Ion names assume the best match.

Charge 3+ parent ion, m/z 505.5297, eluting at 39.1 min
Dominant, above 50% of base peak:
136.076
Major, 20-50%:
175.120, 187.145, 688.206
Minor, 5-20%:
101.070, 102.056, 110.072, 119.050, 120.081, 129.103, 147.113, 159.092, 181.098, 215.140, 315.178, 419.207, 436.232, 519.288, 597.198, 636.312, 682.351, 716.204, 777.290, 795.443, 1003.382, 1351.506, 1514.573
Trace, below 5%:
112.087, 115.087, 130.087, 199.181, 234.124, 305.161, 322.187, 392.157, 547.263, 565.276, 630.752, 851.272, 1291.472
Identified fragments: 175.120 y_1+ | 322.187 y_2+ | 436.232 y_3+ | 565.276 y_4+ | 636.312 y_5+ | 1351.506 y_10+ | 716.204 b_5+ | 305.161 y_2-NH3+ | 419.207 y_3-NH3+ | 547.263 y_4-H2O+ | 688.206 a_5+ | 1514.573 precursor+ | 101.070 immonium Q | 102.056 immonium E | 112.087 immonium R-NH3 | 120.081 immonium F | 136.076 immonium Y
What it could be: {"YC(cam)QPEYAENFR plus a calcium ion in place of two protons (+37.947 Da), site not determined": 0.90}

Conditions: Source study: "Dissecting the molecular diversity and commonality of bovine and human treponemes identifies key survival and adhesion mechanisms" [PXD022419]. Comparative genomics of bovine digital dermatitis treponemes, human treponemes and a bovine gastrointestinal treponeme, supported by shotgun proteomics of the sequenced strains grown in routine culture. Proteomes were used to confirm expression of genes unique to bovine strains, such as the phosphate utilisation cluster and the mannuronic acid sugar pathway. Conditions of this sample: material: cell pellet. Peptides were generated by digestion with trypsin. The instrument in this experiment was Q Exactive.